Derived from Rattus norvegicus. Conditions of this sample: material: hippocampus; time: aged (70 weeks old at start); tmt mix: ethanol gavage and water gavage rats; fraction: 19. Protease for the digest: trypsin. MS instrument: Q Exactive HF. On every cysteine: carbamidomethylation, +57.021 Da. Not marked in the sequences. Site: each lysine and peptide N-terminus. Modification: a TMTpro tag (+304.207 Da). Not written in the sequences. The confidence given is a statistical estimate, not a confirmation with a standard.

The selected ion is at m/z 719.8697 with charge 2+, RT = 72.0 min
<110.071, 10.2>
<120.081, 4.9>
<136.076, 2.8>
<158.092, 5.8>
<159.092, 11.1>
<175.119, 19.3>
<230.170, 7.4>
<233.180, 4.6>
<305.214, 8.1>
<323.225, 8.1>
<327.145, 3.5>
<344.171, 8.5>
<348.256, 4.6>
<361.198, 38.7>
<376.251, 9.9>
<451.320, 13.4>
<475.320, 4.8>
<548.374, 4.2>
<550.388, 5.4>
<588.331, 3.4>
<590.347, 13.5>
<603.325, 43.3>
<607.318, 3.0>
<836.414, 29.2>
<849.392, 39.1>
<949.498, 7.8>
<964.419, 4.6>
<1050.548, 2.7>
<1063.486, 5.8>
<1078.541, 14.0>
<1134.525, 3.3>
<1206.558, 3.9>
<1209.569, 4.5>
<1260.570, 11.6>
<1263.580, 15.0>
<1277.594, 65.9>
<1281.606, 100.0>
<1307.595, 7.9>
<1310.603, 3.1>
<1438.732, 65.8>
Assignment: AVDMDLEWR
ID confidence: secure, 99%
PTMs: only the fixed ones
Formula: C57[13C]7H100N14[15N]2O19S
Calculated mass: 1437.7247 Da
Precursor error: +0.1 ppm
Matched intensity: 54%
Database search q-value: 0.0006
Protein match: Plexin-A2 (Plxna2, D3ZWP6)
Taxon: Rattus norvegicus
Observed mass: 1437.725 Da
Order not shown by the fragments: M4-D5
Assigned peaks: 158.092 = y1-NH3; 159.092 = immonium W; 175.119 = y1; 305.214 = cleaved tag; 344.171 = y2-NH3; 348.256 = a1; 361.198 = y2; 376.251 = b1; 475.320 = b2; 590.347 = b3; 603.325 = y4; 836.414 = b5; 849.392 = y6; 949.498 = b6; 964.419 = y7; 1050.548 = a7; 1063.486 = y8; 1078.541 = b7; 1438.732 = p